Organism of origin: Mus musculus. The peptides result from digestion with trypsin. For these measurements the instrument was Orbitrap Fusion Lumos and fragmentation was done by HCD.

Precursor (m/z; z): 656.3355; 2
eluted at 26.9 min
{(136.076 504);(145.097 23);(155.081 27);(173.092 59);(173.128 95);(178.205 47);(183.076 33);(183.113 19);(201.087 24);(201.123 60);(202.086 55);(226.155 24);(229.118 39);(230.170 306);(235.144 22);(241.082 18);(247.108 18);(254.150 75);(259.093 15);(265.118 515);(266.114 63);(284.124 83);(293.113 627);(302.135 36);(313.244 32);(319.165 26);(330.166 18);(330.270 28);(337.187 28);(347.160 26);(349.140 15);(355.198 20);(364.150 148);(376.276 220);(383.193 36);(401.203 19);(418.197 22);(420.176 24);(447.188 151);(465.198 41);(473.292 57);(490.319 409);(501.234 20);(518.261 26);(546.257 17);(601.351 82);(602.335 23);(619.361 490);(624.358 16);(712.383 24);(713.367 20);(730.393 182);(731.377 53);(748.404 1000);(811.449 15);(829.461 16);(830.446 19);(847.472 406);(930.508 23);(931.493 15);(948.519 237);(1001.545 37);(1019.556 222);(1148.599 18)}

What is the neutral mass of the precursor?
By the relation M = (m/z − 1.00728) × 2, M is 1310.656 Da.

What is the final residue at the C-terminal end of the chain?
K = lysine.

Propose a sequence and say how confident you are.
YEATVEENK[TMT6plex]
Reliability: 0.99

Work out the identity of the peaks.
136.08 Y immonium; 145.10 internal AT-CO; 155.08 internal AT-H2O; 173.09 internal AT; 173.13 internal TV-CO; 183.08 internal EA-H2O; 183.11 internal TV-H2O; 201.09 internal EA; 201.12 internal TV; 229.12 internal VE; 230.17 intact tag; 241.08 internal EE-H2O; 259.09 internal EE; 265.12 a2; 284.12 internal EAT-H2O; 293.11 b2; 302.14 internal EAT; 330.17 internal TVE; 364.15 b3; 376.28 y1; 401.20 internal EATV; 447.19 b4-H2O; 465.20 b4; 473.29 y2-NH3; 490.32 y2; 546.26 b5-H2O; 601.35 y3-H2O; 602.34 y3-NH3; 619.36 y3; 730.39 y4-H2O; 731.38 y4-NH3; 748.40 y4; 829.46 y5-H2O; 830.45 y5-NH3; 847.47 y5; 930.51 y6-H2O; 931.49 y6-NH3; 948.52 y6; 1001.55 y7-H2O; 1019.56 y7; 1148.60 y8